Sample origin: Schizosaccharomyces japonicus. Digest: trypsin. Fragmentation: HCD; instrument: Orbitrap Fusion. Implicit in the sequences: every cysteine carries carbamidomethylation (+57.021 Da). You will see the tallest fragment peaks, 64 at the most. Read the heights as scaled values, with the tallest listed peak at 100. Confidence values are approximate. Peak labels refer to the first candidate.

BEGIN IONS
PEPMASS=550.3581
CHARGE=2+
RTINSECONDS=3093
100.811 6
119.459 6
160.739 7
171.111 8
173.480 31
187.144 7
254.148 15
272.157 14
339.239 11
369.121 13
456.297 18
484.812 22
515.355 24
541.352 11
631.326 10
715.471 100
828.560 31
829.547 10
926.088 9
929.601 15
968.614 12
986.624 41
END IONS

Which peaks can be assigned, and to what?
y5 515.355
y7 715.471
y8 828.560
y9 929.601
y10 986.624
b2 171.111
b3 272.157
y9-18^2 456.297
y10-18 968.614
y10-18^2 484.812
b3-18 254.148
parent-18^2 541.352

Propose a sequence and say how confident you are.
IGTLSLAILAK (confidence 99%)

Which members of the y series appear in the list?
y5, y7, y8, y9 and y10.

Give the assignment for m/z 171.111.
You are looking at b2 at m/z 171.111, which corresponds to the first 2 residues (IG), charge 1+.

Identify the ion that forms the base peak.
The ion observed at m/z 715.471 is y7. It represents the last 7 residues (SLAILAK), charge 1+.

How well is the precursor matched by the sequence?
The calculated value is m/z 550.3579, and the resulting error is +0.4 ppm.